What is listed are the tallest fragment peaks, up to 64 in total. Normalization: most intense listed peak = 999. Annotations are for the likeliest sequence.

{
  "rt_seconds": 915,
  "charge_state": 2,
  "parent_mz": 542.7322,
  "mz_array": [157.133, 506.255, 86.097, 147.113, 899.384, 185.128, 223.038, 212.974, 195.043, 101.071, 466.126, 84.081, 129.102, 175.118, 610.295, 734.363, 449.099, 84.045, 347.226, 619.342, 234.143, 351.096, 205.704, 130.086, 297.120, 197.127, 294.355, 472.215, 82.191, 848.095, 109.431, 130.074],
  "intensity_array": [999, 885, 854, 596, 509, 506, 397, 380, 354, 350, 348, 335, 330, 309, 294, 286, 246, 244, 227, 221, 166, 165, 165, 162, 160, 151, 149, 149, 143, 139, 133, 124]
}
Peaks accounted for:
147.113  y1 +K
506.255  y5
619.342  y6 +L
734.363  y7 +D
223.038  b2 +C(triox)A
351.096  b3 +Q
466.126  b4 +D
129.102  y1-H2O
130.086  y1-NH3
449.099  b4-NH3
195.043  a2
84.045  Imm-Q-NH3
84.081  Imm-K-NH3
86.097  Imm-L/I
101.071  Imm-Q
Proposed peptide: C(triox)AQDLGNSTK
Probability: 0.85
PTMs: trioxidation on C1 | Chemical formula: C40H69N13O20S | Calculated monoisotopic mass: 1083.4503 Da | Precursor mass error: -0.4 ppm | Matched intensity: 55% | Cleavages seen: 5 of 9

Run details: The analysed material came from Bos taurus. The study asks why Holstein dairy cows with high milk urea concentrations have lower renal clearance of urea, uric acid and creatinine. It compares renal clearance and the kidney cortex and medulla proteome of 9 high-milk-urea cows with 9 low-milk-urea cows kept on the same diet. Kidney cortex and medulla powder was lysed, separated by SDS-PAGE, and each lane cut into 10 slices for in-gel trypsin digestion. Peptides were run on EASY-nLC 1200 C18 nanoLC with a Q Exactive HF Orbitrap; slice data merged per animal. Recorded for this sample: strain: German Holstein; material: kidney cortex and medulla; medium: total mixed ration, 15% crude protein. The digestion used trypsin. Instrument of acquisition: Q Exactive HF.